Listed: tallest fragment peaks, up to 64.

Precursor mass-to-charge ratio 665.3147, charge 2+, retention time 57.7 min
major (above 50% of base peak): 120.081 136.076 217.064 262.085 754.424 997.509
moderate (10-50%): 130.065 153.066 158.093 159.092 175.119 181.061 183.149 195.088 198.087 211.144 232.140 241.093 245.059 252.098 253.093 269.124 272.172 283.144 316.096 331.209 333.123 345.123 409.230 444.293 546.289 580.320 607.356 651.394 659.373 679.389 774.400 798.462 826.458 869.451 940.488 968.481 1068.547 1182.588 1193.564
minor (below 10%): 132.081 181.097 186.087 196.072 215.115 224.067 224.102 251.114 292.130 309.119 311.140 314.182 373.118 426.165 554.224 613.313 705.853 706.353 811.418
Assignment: M(ox)NAGADFYIVGR [0.99]
Mods: oxidation on M1
Elemental formula: C58H88N16O18S
Theoretical neutral mass: 1328.6183 Da
Precursor mass error: -2.6 ppm
Matched intensity: 61%
Cleavages seen: 11 of 11
From protein: Bifunctional 3'-phosphoadenosine 5'-phosphosulfate synthase (PTSG_04127, F2U6N6)
Position in protein: 493-504
Precursor neutral mass: 1328.615 Da
Residues whose order the peaks leave open: none
Assigned peaks: 120.081 imm. F; 136.076 imm. Y; 158.093 y1-NH3; 175.119 y1; 186.087 internal NA; 198.087 b2-CH4SO; 215.115 y2-NH3; 232.140 y2; 245.059 b2-NH3; 262.085 b2; 269.124 b3-CH4SO; 283.144 internal FY-CO; 311.140 internal FY; 314.182 y3-NH3; 316.096 b3-NH3; 331.209 y3; 333.123 b3; 373.118 b4-NH3; 426.165 internal DFY; 444.293 y4; 607.356 y5; 754.424 y6; 869.451 y7; 940.488 y8; 997.509 y9; 1068.547 y10; 1182.588 y11

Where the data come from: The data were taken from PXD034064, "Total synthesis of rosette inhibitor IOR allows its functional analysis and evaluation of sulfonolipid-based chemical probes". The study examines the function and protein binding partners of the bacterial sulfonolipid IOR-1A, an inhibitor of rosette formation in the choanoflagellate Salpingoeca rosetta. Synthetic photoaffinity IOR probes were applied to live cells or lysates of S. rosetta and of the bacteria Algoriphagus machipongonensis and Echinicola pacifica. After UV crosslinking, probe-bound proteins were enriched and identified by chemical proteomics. The protease used was trypsin.